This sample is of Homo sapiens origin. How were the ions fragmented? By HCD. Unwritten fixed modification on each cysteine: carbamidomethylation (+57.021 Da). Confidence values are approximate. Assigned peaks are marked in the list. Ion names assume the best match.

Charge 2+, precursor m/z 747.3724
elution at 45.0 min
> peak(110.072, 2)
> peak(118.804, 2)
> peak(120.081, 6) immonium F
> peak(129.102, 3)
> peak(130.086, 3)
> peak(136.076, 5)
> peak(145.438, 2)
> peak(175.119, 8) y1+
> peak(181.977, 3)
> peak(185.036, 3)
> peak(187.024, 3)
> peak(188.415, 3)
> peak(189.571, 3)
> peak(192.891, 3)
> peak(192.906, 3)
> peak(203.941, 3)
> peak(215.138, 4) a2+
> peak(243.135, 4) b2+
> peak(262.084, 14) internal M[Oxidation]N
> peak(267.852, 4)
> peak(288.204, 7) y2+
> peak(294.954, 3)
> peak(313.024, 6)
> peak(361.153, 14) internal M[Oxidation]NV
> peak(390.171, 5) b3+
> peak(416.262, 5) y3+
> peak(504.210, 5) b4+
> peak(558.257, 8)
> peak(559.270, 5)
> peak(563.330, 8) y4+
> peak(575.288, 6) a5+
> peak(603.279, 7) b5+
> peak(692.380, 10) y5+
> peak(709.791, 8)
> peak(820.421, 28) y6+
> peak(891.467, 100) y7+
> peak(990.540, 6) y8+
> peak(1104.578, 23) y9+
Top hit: LEM[Oxidation]NVAQEFQLR
Probability correct: 99%
PTMs: oxidation on M3
Precursor mass error: -2.8 ppm
Matched intensity: 77%
Backbone bonds with an ion: 10 of 11
Protein's organism: Homo sapiens
Observed mass: 1492.730 Da
Order not shown by the fragments: L1-E2